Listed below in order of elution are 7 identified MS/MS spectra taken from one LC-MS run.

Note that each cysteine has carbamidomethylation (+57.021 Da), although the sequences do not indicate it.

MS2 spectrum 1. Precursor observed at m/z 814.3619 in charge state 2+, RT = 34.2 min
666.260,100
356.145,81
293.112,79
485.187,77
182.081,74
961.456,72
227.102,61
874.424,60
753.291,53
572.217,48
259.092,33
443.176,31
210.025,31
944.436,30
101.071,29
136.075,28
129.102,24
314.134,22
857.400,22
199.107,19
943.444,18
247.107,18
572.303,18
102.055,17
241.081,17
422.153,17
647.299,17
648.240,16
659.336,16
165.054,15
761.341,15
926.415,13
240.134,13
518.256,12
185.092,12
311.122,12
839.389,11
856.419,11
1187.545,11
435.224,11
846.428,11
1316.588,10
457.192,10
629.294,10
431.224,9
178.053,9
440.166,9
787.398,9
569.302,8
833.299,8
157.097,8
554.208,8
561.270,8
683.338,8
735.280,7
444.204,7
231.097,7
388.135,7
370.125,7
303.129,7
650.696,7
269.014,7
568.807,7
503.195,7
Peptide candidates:
1. SSQKSENISPEEEY at M+1 (0.99)
Peak assignments:
666.260	y5
356.145	PEE internal
293.112	y2-18
485.187	PEEE internal
182.081	y1
961.456	b9
227.102	PE internal
874.424	b8
753.291	y6
259.092	EE internal
443.176	SPEE internal
944.436	b9-17
101.071	Imm-Q
136.075	Imm-Y
314.134	SPE internal
857.400	b8-17
199.107	PE-28 internal
943.444	b9-18
102.055	Imm-E
241.081	EE-18 internal
422.153	y3-18
647.299	b6
761.341	b7
518.256	b5
185.092	SP internal
311.122	y2
856.419	b8-18
1187.545	b11
846.428	a8
1316.588	b12
431.224	b4
440.166	y3
157.097	SP-28 internal
735.280	y6-18
444.204	SENI internal
231.097	EE-28 internal
388.135	EEE internal
370.125	EEE-18 internal
303.129	b3

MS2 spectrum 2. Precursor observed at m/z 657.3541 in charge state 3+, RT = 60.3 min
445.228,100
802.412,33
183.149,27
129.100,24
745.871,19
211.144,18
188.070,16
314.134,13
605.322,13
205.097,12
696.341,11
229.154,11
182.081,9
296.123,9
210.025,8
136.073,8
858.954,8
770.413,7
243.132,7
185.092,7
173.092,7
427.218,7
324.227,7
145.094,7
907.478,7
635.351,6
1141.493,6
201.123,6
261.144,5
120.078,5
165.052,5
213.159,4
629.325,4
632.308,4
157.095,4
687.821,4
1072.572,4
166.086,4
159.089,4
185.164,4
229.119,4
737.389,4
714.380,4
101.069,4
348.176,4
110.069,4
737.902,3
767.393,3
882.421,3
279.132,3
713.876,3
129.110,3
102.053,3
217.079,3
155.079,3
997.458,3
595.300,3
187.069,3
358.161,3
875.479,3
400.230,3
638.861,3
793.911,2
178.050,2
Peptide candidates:
1. GVPIIVQASQAEKNRAAAM(ox) (0.90)
Peak assignments:
802.412	y15^2+
129.100	a2
745.871	y14^2+
605.322	y17^3+
696.341	y13^2+
858.954	y16^2+
770.413	y15-64^2+
173.092	y2-64
324.227	PII internal
907.478	y17^2+
632.308	y12^2+
157.095	b2
687.821	y13-17^2+
714.380	y14-64^2+ iso1
101.069	Imm-Q
713.876	y14-64^2+
102.053	y1-64
875.479	y17-64^2+

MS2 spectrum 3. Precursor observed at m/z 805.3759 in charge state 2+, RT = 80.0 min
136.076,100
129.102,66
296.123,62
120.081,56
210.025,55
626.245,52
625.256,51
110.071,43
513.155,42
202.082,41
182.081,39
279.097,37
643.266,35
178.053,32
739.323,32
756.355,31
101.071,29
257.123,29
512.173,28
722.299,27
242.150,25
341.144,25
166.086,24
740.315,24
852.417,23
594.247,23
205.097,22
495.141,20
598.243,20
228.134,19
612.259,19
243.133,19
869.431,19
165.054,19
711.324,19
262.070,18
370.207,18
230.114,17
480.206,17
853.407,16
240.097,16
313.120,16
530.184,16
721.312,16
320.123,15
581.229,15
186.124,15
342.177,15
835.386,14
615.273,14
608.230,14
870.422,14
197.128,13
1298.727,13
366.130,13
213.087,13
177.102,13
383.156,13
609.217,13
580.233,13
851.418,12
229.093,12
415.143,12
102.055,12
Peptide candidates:
1. EGDNNILLQQTSNY at M+1 (0.99)
Peak assignments:
136.076	Imm-Y
296.123	y2
626.245	b6-17
625.256	b6-18
513.155	b5-17
202.082	SN internal
182.081	y1
279.097	y2-17
643.266	b6
739.323	b7-17
756.355	b7
101.071	Imm-Q
257.123	QQ internal
512.173	b5-18
722.299	y6-18
242.150	LQ internal
740.315	y6
852.417	b8-17
594.247	y5-18
228.134	NI internal
612.259	y5
869.431	b8
370.207	LQQ internal
230.114	QT internal
853.407	y7
530.184	b5
342.177	NNI internal
835.386	y7-18
615.273	a6
366.130	y3-17
383.156	y3
851.418	b8-18
229.093	NN internal
102.055	a1

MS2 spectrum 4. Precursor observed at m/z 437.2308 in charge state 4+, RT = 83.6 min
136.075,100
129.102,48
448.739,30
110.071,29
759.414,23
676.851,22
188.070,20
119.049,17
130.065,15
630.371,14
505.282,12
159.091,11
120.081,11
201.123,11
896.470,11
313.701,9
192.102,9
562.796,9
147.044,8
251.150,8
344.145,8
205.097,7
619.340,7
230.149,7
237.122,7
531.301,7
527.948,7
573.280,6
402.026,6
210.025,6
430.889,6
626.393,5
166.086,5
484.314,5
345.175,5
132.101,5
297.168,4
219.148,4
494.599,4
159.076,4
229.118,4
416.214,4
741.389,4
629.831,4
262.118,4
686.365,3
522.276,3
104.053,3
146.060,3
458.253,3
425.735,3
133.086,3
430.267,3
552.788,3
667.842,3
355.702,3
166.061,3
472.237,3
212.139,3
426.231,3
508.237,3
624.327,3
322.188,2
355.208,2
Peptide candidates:
1. YTKDIDIHEVRIGW at M+1 (0.99)
Peak assignments:
136.075	Imm-Y
448.739	y7^2+
110.071	Imm-H
759.414	y6
676.851	y11^2+
630.371	y5
505.282	y8^2+
159.091	Imm-W
201.123	DI-28 internal
896.470	y7
562.796	y9^2+
251.150	IH internal
344.145	DID internal
205.097	y1
619.340	y10^2+
230.149	TK internal
237.122	a2
531.301	y4
527.948	y13^3+
345.175	TKD internal
229.118	DI internal
416.214	b7-18^2+
262.118	y2
522.276	HEVR internal
667.842	y11-18^2+
472.237	KDID internal
212.139	TK-18 internal
508.237	b4

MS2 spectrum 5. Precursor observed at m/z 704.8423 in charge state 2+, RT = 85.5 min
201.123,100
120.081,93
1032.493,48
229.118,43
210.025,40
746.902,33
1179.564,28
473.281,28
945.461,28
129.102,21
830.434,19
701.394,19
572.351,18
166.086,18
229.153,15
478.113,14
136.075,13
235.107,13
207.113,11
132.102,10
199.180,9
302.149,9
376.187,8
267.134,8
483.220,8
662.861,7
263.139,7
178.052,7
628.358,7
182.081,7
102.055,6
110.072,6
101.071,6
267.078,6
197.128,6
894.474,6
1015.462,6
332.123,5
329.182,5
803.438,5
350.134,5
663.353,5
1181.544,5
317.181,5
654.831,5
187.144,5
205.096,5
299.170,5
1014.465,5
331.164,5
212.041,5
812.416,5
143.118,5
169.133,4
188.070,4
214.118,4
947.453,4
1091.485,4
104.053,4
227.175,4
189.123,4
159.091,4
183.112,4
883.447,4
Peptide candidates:
1. DIFSDEEVRQGL at M+1 (0.99)
Peak assignments:
201.123	a2
120.081	Imm-F
1032.493	y9
229.118	b2
1179.564	y10
473.281	y4
945.461	y8
830.434	y7
701.394	y6
572.351	y5
235.107	FS internal
207.113	FS-28 internal
132.102	y1
376.187	b3
102.055	Imm-E
101.071	Imm-Q
1015.462	y9-17
332.123	FSD-18 internal
350.134	FSD internal
317.181	y3
299.170	y3-18
189.123	y2

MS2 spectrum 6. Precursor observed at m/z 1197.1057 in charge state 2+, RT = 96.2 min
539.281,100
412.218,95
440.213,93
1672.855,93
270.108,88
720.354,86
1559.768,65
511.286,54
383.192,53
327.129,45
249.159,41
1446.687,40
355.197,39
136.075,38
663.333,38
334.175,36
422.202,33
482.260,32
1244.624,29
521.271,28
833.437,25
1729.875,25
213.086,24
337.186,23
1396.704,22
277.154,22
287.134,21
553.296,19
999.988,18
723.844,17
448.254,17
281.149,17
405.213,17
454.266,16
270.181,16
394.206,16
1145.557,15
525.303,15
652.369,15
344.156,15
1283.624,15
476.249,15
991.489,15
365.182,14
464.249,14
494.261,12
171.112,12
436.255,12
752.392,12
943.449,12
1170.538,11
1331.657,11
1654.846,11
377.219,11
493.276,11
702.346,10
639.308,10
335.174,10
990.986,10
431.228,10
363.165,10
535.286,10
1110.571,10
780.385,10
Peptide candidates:
1. YLGAASGTTVSHVSDIIGPDGLVY at M+1 (0.99)
Peak assignments:
1672.855	b17
270.108	GPD internal
720.354	y7
1559.768	b16
383.192	IGPD internal
327.129	GPDG internal
249.159	a2
1446.687	b15
136.075	Imm-Y
663.333	y6
334.175	b3
482.260	PDGLV internal
1244.624	b13
833.437	y8
1729.875	b18
277.154	b2
287.134	GAAS internal
999.988	b21^2+
723.844	b15^2+
448.254	a5
281.149	y2
405.213	b4
270.181	GLV internal
1145.557	b12
476.249	b5
991.489	b21-18^2+ iso1
1331.657	b14
1654.846	b17-18
377.219	a4
702.346	y7-18
990.986	b21-18^2+
780.385	b16^2+

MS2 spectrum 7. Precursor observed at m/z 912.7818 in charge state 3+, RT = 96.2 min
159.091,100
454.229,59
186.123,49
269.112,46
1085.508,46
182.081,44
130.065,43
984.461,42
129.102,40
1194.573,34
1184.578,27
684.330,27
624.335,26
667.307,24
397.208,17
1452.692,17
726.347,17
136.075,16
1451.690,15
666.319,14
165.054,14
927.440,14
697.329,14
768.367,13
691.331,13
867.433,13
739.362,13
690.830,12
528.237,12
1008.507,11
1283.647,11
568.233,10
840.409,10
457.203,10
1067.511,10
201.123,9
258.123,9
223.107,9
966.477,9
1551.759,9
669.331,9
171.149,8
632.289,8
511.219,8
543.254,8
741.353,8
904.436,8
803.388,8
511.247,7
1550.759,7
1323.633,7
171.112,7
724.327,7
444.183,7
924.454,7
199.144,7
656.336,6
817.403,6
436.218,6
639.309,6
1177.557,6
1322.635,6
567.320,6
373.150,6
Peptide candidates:
1. GVGNEAGVGPGLGEWAVVTGSTDGIGKSY at M+2 (0.99)
Peak assignments:
159.091	Imm-W
454.229	y4
186.123	a3
269.112	y2
1085.508	y11
182.081	y1
984.461	y10
129.102	a2
1194.573	b14
1184.578	y12
684.330	b8
624.335	y6
667.307	b8-17
397.208	y3
1452.692	b16 iso1
136.075	Imm-Y
1451.690	b16
666.319	b8-18
927.440	y9
739.362	y7
528.237	b6
1008.507	b12
1283.647	y13
568.233	b7-17
840.409	y8
457.203	b5
201.123	VT internal
258.123	WA internal
1551.759	b17 iso1
669.331	y14-17^2+
171.149	VV-28 internal
511.219	b6-17
543.254	y11^2+
741.353	b9
1550.759	b17
171.112	GL internal
724.327	b9-17
444.183	GEWA internal
199.144	VV internal
656.336	a8
436.218	y4-18
1177.557	b14-17
373.150	GEW internal

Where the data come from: Organism: Homo sapiens. Sarkosyl-insoluble filaments, HFIP disassembly, urea, reduction/alkylation, chymotrypsin digestion, STAGE-tip fractionation (5-60% MeCN), nanoLC C18, Q Exactive Plus, DDA top15. Protein cleavage by chymotrypsin. Mass spectrometer Q Exactive Plus, fragmentation HCD.